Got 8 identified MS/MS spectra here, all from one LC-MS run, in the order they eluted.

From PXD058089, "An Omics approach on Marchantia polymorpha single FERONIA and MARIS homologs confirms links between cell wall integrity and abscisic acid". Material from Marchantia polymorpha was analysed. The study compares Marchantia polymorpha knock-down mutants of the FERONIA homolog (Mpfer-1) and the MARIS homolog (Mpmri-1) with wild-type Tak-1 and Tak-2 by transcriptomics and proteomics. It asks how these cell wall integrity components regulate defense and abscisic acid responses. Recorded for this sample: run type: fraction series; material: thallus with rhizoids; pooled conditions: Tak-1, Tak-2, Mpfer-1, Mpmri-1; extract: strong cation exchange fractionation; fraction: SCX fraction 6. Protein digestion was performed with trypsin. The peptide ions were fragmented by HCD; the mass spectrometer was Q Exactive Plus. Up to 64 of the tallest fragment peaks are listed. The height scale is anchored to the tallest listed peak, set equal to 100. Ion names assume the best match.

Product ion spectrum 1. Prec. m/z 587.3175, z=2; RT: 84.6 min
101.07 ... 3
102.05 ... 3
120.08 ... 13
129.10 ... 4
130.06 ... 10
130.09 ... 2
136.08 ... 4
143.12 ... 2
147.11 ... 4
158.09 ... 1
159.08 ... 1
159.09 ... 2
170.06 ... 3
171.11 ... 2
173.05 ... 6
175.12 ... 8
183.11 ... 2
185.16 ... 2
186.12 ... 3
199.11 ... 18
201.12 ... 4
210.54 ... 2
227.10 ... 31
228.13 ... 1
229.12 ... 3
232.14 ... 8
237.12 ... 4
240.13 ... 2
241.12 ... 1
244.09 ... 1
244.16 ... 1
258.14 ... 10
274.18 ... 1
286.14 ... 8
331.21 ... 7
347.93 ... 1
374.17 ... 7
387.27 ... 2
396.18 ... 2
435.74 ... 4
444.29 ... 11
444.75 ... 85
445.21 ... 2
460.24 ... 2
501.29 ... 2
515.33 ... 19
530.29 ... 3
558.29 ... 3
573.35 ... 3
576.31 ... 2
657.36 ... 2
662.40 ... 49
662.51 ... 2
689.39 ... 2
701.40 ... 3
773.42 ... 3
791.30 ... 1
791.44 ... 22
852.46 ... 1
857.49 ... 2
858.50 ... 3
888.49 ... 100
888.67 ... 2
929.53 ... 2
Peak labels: 175.12 (y1) | 232.14 (y2) | 331.21 (y3) | 444.29 (y4) | 515.33 (y5) | 662.40 (y6) | 791.44 (y7) | 888.49 (y8) | 444.75 (y8 2+) | 501.29 (y9 2+) | 173.05 (b2) | 286.14 (b3) | 158.09 (y1-NH3) | 773.42 (y7-H2O) | 435.74 (y8-H2O 2+) | 258.14 (a3) | 143.12 (int GL-CO) | 171.11 (int GL) | 199.11 (int PE-CO) | 227.10 (int PE) | 374.17 (int PEF) | 445.21 (int PEFA) | 558.29 (int PEFAL) | 657.36 (int PEFALV) | 102.05 (Imm-E) | 120.08 (Imm-F)
Top candidate: DGLPEFALVGR (confidence 99%)
Share of listed intensity explained: 82%; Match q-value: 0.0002; Protein's organism: Marchantia polymorpha

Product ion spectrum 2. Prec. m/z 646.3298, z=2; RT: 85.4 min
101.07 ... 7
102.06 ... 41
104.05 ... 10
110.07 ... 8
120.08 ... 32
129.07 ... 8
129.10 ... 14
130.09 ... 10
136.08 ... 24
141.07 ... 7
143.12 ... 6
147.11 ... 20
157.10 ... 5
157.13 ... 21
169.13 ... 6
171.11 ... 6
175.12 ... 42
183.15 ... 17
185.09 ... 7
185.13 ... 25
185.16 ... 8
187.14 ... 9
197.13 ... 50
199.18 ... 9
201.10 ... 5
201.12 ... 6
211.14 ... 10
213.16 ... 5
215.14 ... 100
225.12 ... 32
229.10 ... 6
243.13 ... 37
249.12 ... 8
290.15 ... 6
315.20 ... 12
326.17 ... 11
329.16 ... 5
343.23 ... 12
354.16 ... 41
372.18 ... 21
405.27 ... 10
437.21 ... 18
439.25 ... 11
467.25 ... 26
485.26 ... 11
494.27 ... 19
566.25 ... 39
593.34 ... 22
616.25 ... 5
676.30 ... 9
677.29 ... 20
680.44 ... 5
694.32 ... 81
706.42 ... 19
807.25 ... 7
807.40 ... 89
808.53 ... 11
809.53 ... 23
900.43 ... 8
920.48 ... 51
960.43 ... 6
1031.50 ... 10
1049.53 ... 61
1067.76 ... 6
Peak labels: 175.12 (y1) | 290.15 (y2) | 437.21 (y3) | 566.25 (y4) | 694.32 (y5) | 807.40 (y6) | 920.48 (y7) | 1049.53 (y8) | 243.13 (b2) | 372.18 (b3) | 485.26 (b4) | 676.30 (y5-H2O) | 677.29 (y5-NH3) | 225.12 (b2-H2O) | 354.16 (b3-H2O) | 467.25 (b4-H2O) | 102.06 (a1) | 215.14 (a2) | 101.07 (Imm-Q) | 120.08 (Imm-F)
Top candidate: EIELLQEFDR (confidence 99%)
Share of listed intensity explained: 60%; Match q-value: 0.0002

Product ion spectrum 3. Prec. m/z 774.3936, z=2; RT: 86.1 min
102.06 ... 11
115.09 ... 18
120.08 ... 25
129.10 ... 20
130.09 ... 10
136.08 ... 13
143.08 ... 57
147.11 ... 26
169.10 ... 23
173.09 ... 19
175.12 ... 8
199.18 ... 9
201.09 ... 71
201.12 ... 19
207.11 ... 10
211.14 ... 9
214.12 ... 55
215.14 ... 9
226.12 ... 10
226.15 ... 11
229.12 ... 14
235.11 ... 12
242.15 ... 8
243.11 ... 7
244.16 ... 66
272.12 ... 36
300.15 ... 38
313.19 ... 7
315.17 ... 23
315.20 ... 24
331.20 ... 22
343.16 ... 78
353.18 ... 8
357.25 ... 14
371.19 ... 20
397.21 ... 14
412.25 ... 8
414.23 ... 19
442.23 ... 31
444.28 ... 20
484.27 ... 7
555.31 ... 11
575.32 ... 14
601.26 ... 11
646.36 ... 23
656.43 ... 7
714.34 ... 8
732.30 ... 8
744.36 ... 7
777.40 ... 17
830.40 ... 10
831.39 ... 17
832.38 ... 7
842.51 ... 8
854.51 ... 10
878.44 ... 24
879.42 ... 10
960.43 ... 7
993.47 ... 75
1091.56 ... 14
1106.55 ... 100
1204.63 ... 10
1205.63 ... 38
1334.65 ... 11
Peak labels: 147.11 (y1) | 244.16 (y2) | 357.25 (y3) | 444.28 (y4) | 575.32 (y5) | 646.36 (y6) | 777.40 (y7) | 878.44 (y8) | 993.47 (y9) | 1106.55 (y10) | 1205.63 (y11) | 143.08 (b2) | 214.12 (b3) | 343.16 (b4) | 442.23 (b5) | 555.31 (b6) | 129.10 (y1-H2O) | 130.09 (y1-NH3) | 226.15 (y2-H2O) | 115.09 (a2) | 315.17 (a4) | 414.23 (a5) | 173.09 (int AE-CO) | 201.09 (int AE) | 201.12 (int SL) | 211.14 (int LP) | 229.12 (int EV) | 272.12 (int AAE) | 300.15 (int AEV) | 371.19 (int AAEV) | 102.06 (Imm-E)
Top candidate: AAAEVLDTMAMSLPK (confidence 99%)
Share of listed intensity explained: 73%; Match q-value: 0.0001

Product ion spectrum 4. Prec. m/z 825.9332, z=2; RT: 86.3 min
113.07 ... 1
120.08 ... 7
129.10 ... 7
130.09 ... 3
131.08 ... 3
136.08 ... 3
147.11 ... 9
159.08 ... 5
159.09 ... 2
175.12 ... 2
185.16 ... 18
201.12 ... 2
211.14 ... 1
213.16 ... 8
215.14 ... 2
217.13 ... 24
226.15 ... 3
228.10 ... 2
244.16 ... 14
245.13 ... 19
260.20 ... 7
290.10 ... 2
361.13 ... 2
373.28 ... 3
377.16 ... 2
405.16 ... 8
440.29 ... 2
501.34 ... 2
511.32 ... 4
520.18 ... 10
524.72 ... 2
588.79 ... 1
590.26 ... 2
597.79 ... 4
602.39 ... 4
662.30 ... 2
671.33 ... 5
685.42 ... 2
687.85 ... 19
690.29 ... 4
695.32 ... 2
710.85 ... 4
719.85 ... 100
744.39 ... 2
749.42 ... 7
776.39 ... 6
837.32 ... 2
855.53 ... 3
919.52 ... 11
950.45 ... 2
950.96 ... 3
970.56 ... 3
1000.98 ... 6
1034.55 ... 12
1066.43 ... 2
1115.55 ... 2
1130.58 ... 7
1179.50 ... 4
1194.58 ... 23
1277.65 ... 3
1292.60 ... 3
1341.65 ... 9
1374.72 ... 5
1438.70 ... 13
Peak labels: 147.11 (y1) | 260.20 (y2) | 373.28 (y3) | 501.34 (y4) | 602.39 (y5) | 749.42 (y6) | 919.52 (y8) | 1034.55 (y9) | 1194.58 (y10) | 597.79 (y10 2+) | 1341.65 (y11) | 671.33 (y11 2+) | 1438.70 (y12) | 719.85 (y12 2+) | 776.39 (y13 2+) | 213.16 (b2) | 129.10 (y1-H2O) | 130.09 (y1-NH3) | 685.42 (y6-CH4SO) | 855.53 (y8-CH4SO) | 970.56 (y9-CH4SO) | 1130.58 (y10-CH4SO) | 588.79 (y10-H2O 2+) | 1277.65 (y11-CH4SO) | 687.85 (y12-CH4SO 2+) | 710.85 (y12-H2O 2+) | 744.39 (y13-CH4SO 2+) | 185.16 (a2) | 211.14 (int LP) | 217.13 (int PF-CO) | 245.13 (int PF) | 405.16 (int PFC(cam)) | 520.18 (int PFC(cam)D) | 690.29 (int PFC(cam)DGI) | 120.08 (Imm-F)
Top candidate: VLPFC(cam)DGIM(ox)TQLLK (confidence 99%)
Share of listed intensity explained: 81%; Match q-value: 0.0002; Protein's organism: Marchantia polymorpha

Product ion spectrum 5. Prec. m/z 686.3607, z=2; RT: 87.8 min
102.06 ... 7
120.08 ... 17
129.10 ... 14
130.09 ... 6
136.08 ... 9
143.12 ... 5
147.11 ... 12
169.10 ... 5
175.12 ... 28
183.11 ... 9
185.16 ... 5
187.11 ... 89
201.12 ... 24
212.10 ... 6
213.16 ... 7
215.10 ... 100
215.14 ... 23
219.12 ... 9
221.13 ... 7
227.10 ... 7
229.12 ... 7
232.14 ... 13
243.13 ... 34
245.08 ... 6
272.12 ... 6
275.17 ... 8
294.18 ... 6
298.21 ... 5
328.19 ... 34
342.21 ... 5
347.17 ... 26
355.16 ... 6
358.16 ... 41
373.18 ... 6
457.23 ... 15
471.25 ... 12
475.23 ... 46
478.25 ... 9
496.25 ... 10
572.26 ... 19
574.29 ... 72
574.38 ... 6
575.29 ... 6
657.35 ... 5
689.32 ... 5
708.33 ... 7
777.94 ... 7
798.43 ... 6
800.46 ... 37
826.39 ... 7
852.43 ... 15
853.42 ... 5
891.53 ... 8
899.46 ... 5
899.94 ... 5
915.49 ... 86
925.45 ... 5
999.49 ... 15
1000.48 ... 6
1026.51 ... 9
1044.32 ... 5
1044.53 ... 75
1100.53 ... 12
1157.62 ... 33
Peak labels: 175.12 (y1) | 347.17 (y3) | 475.23 (y4) | 574.29 (y5) | 800.46 (y7) | 915.49 (y8) | 1044.53 (y9) | 1157.62 (y10) | 215.10 (b2) | 328.19 (b3) | 457.23 (b4) | 572.26 (b5) | 798.43 (b7) | 187.11 (a2) | 185.16 (int VL-CO) | 201.12 (int DI-CO) | 213.16 (int VL) | 229.12 (int DI) | 243.13 (int LE) | 245.08 (int ED) | 358.16 (int LED) | 471.25 (int LEDI) | 102.06 (Imm-E)
Top candidate: DVLEDILVQGDR (confidence 99%)
Share of listed intensity explained: 71%; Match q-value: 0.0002

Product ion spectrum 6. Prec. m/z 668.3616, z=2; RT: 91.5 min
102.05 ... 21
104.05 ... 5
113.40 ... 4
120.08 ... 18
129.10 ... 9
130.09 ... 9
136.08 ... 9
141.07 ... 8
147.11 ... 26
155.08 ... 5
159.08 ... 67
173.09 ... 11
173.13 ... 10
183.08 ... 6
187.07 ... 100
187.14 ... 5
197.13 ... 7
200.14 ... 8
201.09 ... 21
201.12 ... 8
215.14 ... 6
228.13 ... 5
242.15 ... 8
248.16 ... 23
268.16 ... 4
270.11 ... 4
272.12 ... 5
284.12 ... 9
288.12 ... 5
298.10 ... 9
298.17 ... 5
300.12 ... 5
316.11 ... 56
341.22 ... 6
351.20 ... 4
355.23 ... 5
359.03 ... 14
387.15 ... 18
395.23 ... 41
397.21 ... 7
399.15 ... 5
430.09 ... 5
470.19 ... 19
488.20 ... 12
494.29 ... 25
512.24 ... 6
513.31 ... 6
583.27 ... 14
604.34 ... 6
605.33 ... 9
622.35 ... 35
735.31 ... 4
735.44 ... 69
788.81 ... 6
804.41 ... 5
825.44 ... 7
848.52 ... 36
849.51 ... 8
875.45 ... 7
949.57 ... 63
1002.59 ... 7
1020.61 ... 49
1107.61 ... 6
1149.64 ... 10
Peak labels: 147.11 (y1) | 248.16 (y2) | 395.23 (y3) | 494.29 (y4) | 622.35 (y5) | 735.44 (y6) | 848.52 (y7) | 949.57 (y8) | 1020.61 (y9) | 1149.64 (y10) | 187.07 (b2) | 316.11 (b3) | 387.15 (b4) | 488.20 (b5) | 129.10 (y1-H2O) | 130.09 (y1-NH3) | 604.34 (y5-H2O) | 605.33 (y5-NH3) | 1002.59 (y9-H2O) | 298.10 (b3-H2O) | 470.19 (b5-H2O) | 583.27 (b6-H2O) | 159.08 (a2) | 288.12 (a3) | 155.08 (int AT-H2O) | 173.09 (int AT) | 183.08 (int AE-H2O) | 187.14 (int TL-CO) | 197.13 (int TL-H2O) | 200.14 (int QV-CO) | 201.09 (int AE) | 215.14 (int TL) | 228.13 (int QV) | 242.15 (int LQ) | 272.12 (int AEA) | 341.22 (int LQV) | 355.23 (int LLQ) | 102.05 (Imm-E) | 120.08 (Imm-F)
Top candidate: DAEATLLQVFTK (confidence 99%)
Share of listed intensity explained: 84%; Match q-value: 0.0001; Protein's organism: Marchantia polymorpha

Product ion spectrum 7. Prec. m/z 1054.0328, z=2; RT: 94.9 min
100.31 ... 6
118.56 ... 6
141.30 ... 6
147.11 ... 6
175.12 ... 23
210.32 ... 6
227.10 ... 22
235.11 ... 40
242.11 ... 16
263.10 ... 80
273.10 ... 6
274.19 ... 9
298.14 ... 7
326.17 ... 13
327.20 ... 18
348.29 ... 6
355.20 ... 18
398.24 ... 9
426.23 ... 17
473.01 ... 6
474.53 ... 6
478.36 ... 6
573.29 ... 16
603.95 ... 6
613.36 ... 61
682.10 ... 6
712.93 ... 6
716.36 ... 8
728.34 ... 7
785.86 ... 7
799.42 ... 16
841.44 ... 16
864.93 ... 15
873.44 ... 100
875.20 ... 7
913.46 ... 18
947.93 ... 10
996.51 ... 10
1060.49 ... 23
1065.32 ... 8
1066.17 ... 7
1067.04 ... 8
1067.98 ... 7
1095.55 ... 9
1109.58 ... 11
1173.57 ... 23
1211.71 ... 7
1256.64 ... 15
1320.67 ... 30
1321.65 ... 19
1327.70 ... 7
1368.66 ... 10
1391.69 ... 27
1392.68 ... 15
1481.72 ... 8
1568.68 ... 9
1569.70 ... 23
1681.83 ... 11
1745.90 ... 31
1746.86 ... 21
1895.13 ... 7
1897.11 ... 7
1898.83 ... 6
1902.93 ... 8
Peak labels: 175.12 (y1) | 274.19 (y2) | 613.36 (y5) | 799.42 (y7) | 913.46 (y8) | 1060.49 (y9) | 1173.57 (y10) | 1320.67 (y11) | 1391.69 (y12) | 1745.90 (y16) | 873.44 (y16 2+) | 996.51 (y18 2+) | 263.10 (b2) | 716.36 (b7) | 1327.70 (y12-CH4SO) | 864.93 (y16-NH3 2+) | 235.11 (a2) | 227.10 (int EP) | 242.11 (int PSG) | 355.20 (int PSGL) | 426.23 (int PSGLA)
Top candidate: DFVPSGLAFLM(ox)NGEPEIVR (confidence 99%)
Share of listed intensity explained: 60%; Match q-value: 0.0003; Protein's organism: Marchantia polymorpha

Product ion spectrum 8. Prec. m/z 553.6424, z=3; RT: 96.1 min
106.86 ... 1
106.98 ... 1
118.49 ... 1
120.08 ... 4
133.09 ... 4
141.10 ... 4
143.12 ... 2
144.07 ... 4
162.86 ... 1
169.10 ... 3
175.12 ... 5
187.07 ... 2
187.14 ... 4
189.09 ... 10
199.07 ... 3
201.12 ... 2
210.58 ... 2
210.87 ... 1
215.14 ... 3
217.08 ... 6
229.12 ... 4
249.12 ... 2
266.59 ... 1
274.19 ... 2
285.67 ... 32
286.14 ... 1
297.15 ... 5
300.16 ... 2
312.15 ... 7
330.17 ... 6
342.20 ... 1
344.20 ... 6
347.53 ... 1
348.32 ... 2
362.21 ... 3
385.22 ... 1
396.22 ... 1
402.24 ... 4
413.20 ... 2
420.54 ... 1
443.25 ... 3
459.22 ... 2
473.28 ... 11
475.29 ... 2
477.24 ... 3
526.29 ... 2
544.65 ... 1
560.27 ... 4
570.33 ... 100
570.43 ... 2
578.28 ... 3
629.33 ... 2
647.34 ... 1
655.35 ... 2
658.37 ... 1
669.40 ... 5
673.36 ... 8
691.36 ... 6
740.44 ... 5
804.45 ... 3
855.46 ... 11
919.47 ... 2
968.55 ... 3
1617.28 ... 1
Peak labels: 175.12 (y1) | 274.19 (y2) | 402.24 (y3) | 473.28 (y4) | 570.33 (y5) | 285.67 (y5 2+) | 669.40 (y6) | 740.44 (y7) | 855.46 (y8) | 968.55 (y9) | 217.08 (b2) | 330.17 (b3) | 477.24 (b4) | 578.28 (b5) | 691.36 (b6) | 804.45 (b7) | 919.47 (b8) | 385.22 (y3-NH3) | 362.21 (y7-NH3 2+) | 199.07 (b2-H2O) | 312.15 (b3-H2O) | 459.22 (b4-H2O) | 560.27 (b5-H2O) | 673.36 (b6-H2O) | 189.09 (a2) | 141.10 (int PA-CO) | 169.10 (int PA) | 187.07 (int DA) | 187.14 (int TL-CO) | 201.12 (int ID-CO) | 215.14 (int TL) | 229.12 (int ID) | 249.12 (int FT) | 297.15 (int PAQ) | 300.16 (int IDA) | 342.20 (int LID) | 396.22 (int VPAQ) | 443.25 (int TLID) | 475.29 (int LFTL) | 120.08 (Imm-F)
Top candidate: DTLFTLIDAVPAQVR (confidence 99%)
Share of listed intensity explained: 86%; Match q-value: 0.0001